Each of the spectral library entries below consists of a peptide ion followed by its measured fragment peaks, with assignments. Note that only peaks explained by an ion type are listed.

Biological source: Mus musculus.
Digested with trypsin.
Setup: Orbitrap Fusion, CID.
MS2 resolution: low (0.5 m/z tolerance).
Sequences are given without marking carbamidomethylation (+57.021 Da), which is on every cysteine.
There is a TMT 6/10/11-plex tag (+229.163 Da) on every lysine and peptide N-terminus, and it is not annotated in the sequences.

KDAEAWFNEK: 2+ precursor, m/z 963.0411
1550.78[9] (b9 isotope)
1549.84[30] (b9)
1421.88[9] (b8 isotope)
1420.75[17] (b8)
1338.69[27] (y9)
1306.73[20] (b7)
1278.82[7] (a7)
1224.71[24] (y8 isotope)
1223.65[100] (y8)
1160.81[9] (b6 isotope)
1159.64[31] (b6)
1152.65[10] (y7)
1131.74[8] (a6)
1024.60[20] (y6 isotope)
1023.54[40] (y6)
973.67[16] (b5)
954.05[21] (p-H2O++)
952.61[14] (y5)
903.43[8] (b4 isotope)
902.61[45] (b4)
874.65[14] (a4)
766.41[33] (y4)
703.46[13] (b2 isotope)
702.58[92] (b2)
619.43[21] (y3)
587.57[18] (b1)
505.49[8] (y2)
487.30[10] (y2-H2O or b5++)
376.38[21] (y1)
Confidence: very strong, 99%